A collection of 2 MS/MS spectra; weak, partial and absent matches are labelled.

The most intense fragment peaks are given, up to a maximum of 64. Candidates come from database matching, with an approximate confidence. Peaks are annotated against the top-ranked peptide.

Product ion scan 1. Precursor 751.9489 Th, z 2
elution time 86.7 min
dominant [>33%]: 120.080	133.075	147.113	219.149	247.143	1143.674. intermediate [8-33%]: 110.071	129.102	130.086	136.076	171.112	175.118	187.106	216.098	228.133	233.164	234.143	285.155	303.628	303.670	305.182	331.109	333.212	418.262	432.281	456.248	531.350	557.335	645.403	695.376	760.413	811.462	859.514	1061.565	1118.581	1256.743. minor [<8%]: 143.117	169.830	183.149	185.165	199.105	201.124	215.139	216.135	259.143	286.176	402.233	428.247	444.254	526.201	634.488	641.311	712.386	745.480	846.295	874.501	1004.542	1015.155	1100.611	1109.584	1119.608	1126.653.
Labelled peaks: y1 (147.113); y2 (333.212); y3 (432.281); y4 (531.350); y6 (745.480); y10 (1143.674); y11 (1256.743); b2 (247.143); y1-H2O (129.102); y1-NH3 (130.086); y10-NH3 (1126.653); a2 (219.149); int IG-CO (143.117); int IG (171.112); int TL (215.139); int NT (216.098); int NL (228.133); int IGN (285.155); int VK[+58.0055] (286.176); int NTLV (428.247); Imm-F (120.080)
First choice: VFIGNLNTLVVK[+58.0055]K [0.75]
Neutral mass: 1501.883 Da

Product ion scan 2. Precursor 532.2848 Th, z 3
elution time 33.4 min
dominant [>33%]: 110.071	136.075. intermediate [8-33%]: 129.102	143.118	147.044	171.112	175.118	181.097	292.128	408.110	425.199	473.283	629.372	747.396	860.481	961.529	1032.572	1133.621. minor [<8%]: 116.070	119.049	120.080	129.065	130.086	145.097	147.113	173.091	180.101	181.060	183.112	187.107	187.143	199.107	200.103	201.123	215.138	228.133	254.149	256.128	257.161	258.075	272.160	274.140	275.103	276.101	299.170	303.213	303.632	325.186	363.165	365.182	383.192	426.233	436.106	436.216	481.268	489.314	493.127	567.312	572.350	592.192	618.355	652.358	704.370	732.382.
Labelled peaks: y1 (147.113); y2 (303.213); y3 (489.314); y4 (618.355); y5 (747.396); y6 (860.481); y7 (961.529); y7²⁺ (481.268); y8 (1032.572); y9 (1133.621); y9²⁺ (567.312); y11²⁺ (652.358); b2 (292.128); b3 (363.165); y1-H2O (129.102); y1-NH3 (130.086); b2-NH3 (275.103); int AV-CO (143.118); int TA-CO (145.097); int AV (171.112); int TA (173.091); int VT-H2O (183.112); int TL-CO (187.143); int QA (200.103); int VT (201.123); int TL (215.138); int AVT-H2O (254.149); int TAT-H2O (256.128); int AVT (272.160); int TAT (274.140); int QAV (299.170); Imm-Y (136.075)
First choice: YQAVTATLEEK[+58.0055]RK [0.75]
Neutral mass: 1593.833 Da

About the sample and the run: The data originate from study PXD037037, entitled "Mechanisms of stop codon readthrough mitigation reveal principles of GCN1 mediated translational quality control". The study's record names Caenorhabditis elegans and Homo sapiens. Cleaved with trypsin. Peptides were fragmented with HCD and the spectra were recorded on Q Exactive HF.